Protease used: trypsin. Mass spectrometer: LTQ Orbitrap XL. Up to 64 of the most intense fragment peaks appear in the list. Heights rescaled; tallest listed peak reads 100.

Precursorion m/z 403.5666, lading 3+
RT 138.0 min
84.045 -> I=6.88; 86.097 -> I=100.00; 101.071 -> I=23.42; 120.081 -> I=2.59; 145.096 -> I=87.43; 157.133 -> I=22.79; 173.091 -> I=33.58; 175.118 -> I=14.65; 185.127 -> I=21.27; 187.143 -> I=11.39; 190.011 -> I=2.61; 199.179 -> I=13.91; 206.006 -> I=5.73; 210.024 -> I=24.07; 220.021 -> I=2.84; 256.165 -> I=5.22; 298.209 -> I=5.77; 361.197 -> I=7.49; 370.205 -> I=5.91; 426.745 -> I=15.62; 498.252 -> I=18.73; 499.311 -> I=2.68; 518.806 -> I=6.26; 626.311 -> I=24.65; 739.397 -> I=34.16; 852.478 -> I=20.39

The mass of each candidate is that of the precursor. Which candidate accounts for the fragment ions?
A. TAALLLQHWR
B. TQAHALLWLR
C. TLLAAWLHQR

A - TAALLLQHWR. Matched b and y ions by option: 10 for A, 1 for B and 3 for C.

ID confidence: 0.99
Peak assignments: 84.05: Imm-Q-NH3, 86.10: Imm-L/I, 101.07: Imm-Q, 145.10: a(2), 157.13: int AL-CO, 173.09: b(2), 175.12: y(1), 185.13: int AL, 256.17: int AAL, 298.21: int ALL, 361.20: y(2), 370.21: y(5)²⁺, 426.75: y(6)²⁺, 498.25: y(3), 518.81: y(8)²⁺, 626.31: y(4), 739.40: y(5), 852.48: y(6)